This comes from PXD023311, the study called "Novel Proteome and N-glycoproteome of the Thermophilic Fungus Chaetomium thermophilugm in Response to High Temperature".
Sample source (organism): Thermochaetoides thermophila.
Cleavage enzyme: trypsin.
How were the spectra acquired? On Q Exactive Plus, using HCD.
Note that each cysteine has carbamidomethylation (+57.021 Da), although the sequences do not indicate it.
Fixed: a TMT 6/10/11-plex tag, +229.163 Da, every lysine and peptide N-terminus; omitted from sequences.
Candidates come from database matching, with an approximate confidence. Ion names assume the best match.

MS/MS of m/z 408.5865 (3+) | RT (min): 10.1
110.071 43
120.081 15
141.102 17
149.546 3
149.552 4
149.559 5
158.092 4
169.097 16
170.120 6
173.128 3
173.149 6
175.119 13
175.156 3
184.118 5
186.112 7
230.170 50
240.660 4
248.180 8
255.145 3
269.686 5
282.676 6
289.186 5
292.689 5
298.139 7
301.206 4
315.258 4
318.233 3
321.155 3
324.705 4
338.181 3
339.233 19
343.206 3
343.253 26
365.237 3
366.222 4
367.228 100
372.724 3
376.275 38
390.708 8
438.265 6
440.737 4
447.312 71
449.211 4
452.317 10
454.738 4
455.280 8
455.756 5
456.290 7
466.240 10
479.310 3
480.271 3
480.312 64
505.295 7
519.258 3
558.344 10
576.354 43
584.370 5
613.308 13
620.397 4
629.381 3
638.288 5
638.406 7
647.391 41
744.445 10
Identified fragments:
- 376.275: y(1) +K
- 447.312: y(2) +A
- 576.354: y(3) +E
- 647.391: y(4) +A
- 744.445: y(5) +P
- 372.724: y(5)++
- 367.228: b(1) +H
- 184.118: b(1)++
- 480.312: b(2) +I
- 240.660: b(2)++
- 289.186: b(3)++ +P
- 324.705: b(4)++ +A
- 558.344: y(3)-H2O
- 629.381: y(4)-H2O
- 339.233: a(1)
- 452.317: a(2)
- 141.102: int PA-CO
- 169.097: int PA
- 298.139: int PAE
- 110.071: H immonium
- 230.170: whole tag
Interpretation: HIPAEAK, firm
Mods: only the fixed ones; Monoisotopic mass: 1222.7440 Da; Matched intensity: 69%; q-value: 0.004; Source protein: 60S ribosomal protein l7-like protein (CTHT_0071220, G0SFL0); Specificity: one end was not made by the enzyme